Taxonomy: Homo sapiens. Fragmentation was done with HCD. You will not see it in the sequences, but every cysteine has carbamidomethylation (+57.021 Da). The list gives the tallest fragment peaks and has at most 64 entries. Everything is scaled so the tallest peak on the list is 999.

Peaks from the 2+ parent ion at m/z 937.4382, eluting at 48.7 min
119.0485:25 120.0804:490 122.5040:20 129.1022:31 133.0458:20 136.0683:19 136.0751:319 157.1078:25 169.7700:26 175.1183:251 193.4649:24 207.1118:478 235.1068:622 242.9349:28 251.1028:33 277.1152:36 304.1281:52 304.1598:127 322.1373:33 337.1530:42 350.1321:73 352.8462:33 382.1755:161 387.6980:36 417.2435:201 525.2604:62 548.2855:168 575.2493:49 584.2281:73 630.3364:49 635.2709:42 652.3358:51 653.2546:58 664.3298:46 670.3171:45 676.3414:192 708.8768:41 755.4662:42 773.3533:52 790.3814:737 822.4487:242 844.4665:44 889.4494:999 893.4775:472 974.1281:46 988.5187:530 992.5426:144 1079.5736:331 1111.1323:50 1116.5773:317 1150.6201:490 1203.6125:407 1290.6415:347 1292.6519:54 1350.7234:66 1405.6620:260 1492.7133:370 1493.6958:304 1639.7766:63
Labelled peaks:
ion	m/z
y1	175.1183
y2	304.1598
y3	417.2435
y4	548.2855
y5	676.3414
y6	790.3814
y7	889.4494
y8	988.5187
y9	1116.5773
y10	1203.6125
y11	1290.6415
y12	1405.6620
y13	1492.7133
y14	1639.7766
b2	235.1068
b3	382.1755
b5	584.2281
y1-H2O	157.1078
y6-NH3	773.3533
b6-H2O	653.2546
a2	207.1118
int. FSN[+0.9840]	350.1321
imm F	120.0804
imm Y	136.0751
Putative IDs:
1) YAFSN[+0.9840]SSQVVNQMLER	confident, 99%
Monoisotopic mass: 1872.8676 Da; Protein match: Aldehyde dehydrogenase family 3 member B2 (ALDH3B2, P48448); Position in protein: 284-299; Taxon: Homo sapiens